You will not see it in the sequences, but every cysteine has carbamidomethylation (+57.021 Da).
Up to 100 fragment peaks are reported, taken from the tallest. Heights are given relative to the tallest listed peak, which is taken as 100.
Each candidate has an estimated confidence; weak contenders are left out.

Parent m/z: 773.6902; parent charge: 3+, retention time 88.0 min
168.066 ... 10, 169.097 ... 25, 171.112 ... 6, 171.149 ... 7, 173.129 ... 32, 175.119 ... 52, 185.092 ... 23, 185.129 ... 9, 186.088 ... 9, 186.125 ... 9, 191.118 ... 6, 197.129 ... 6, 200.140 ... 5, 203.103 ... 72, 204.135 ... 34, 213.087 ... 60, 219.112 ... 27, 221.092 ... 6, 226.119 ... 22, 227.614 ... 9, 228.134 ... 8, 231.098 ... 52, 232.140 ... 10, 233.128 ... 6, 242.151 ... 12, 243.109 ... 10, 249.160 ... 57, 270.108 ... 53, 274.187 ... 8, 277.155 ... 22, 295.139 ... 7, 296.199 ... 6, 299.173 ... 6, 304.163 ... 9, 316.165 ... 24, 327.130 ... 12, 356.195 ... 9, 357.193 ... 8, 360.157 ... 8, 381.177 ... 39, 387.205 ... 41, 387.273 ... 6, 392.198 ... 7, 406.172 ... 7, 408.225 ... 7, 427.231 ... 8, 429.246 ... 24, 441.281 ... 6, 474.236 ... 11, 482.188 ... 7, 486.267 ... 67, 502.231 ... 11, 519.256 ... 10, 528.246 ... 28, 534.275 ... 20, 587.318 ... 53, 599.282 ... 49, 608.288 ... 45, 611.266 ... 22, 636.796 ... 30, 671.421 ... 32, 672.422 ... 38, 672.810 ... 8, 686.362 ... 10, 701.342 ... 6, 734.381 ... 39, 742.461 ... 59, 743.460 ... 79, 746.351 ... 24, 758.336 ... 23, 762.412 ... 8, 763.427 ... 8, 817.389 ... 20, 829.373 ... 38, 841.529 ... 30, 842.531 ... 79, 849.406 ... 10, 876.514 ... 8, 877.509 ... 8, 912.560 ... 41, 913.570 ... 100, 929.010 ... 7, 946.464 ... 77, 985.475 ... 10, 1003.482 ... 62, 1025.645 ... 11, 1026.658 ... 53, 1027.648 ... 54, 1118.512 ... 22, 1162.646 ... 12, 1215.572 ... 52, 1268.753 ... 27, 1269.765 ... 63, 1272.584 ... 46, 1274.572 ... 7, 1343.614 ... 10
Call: TEPDPAFAFAGPDGPDFTGPQGK - 0.99
Mods: none
Calculated mass: 2318.0491 Da
Precursor error: -0.2 ppm
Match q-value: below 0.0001
Taxon: Paracoccus denitrificans
Measured neutral mass: 2318.049 Da
Order not shown by the fragments: T1-E2, P3-A6, P20-Q21, G22-K23
Annotation: {"186.13": "y(2)-H2O", "203.10": "a(2)", "204.14": "y(2)", "213.09": "b(2)-H2O", "226.12": "internal AGP", "231.10": "b(2)", "270.11": "internal GPD", "316.17": "internal PAF", "327.13": "internal GPDG", "360.16": "internal PDF", "381.18": "internal PDPA", "387.21": "internal PAFA", "429.25": "y(4)", "482.19": "internal PDGPD", "486.27": "y(5)", "528.25": "internal PDPAF", "534.28": "internal PAFAF", "587.32": "y(6)", "599.28": "y(12)-H2O^2", "608.29": "y(12)^2", "611.27": "b(6)", "636.80": "y(13)^2", "734.38": "y(7)", "758.34": "b(7)", "829.37": "b(8)", "849.41": "y(8)", "946.46": "y(9)", "985.48": "y(10)-H2O", "1003.48": "y(10)", "1118.51": "y(11)", "1215.57": "y(12)", "1272.58": "y(13)", "1343.61": "y(14)"}
Likely interfering peptide: LYGGQLAVAGNIIVR, charge 2, m/z 772.45; its peaks: y(1) 175.12, y(2) 274.19, b(2) 277.16, y(3) 387.27, b(5) 519.26, y(6) 671.42, y(7) 742.46, y(8) 841.53, y(9) 912.56, y(10) 1025.65

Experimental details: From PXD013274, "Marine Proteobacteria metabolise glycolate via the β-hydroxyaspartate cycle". The biological material was derived from Paracoccus denitrificans PD1222. The sample: strain: PD1222; material: cells; time: mid-exponential phase; extract: SDS lysate, tryptic peptides (SP3). The digesting enzyme was trypsin. For these measurements the instrument was Q Exactive.